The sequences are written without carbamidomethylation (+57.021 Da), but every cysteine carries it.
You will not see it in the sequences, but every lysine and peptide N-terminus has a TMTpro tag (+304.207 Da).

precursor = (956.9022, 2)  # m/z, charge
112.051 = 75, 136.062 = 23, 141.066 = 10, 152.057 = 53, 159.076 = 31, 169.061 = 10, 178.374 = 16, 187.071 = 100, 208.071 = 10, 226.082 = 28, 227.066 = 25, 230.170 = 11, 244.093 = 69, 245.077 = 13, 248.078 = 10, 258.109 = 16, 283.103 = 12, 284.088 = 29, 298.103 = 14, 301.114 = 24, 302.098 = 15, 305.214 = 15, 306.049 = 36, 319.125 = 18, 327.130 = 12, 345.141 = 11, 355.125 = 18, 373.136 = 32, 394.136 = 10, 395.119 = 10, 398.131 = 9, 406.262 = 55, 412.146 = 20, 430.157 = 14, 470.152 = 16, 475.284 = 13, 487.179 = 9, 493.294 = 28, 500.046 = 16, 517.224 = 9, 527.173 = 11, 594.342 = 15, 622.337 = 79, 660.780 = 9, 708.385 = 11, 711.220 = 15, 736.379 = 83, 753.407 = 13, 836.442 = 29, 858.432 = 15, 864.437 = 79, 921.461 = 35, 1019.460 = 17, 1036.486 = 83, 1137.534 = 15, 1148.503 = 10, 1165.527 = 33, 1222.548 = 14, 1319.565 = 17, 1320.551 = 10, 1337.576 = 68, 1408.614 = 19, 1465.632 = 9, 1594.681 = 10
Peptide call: TSENQGDEGDAGEGEN, 0.99
Modifications: only the fixed ones | Molecular formula: C67[13C]7H114N20[15N]2O37 | Calculated monoisotopic mass: 1911.7891 Da | Mass error: +0.4 ppm | Bonds covered: 13 of 15 | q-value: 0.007 | Protein match: 14-3-3 protein beta/alpha (Ywhab, Q9CQV8) | Position in protein: 231-246 | Taxon: Mus musculus | Peptide ends: one end was not made by the enzyme
Fragment matches: 159.076 internal EG-28, 169.061 internal EG-18, 187.071 internal EG, 244.093 y2-18, 245.077 y2-17, 258.109 internal AGE, 301.114 y3-18, 302.098 y3-17, 305.214 cleaved tag, 319.125 y3, 373.136 internal EGDA, 406.262 b1, 430.157 y4-18, 475.284 b2-18, 487.179 y5-18, 493.294 b2, 594.342 a3, 622.337 b3, 708.385 a4, 736.379 b4, 836.442 a5, 864.437 b5, 921.461 b6, 1019.460 b7-17, 1036.486 b7, 1137.534 a8, 1148.503 b8-17, 1165.527 b8, 1222.548 b9, 1319.565 b10-18, 1320.551 b10-17, 1337.576 b10, 1408.614 b11, 1465.632 b12, 1594.681 b13

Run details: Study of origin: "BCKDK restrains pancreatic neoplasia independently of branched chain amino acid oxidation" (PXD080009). In terms of species, the sample is from Mus musculus. The protein sample was treated with trypsin for digestion. MS/MS on Orbitrap Fusion Lumos, fragmentation by HCD.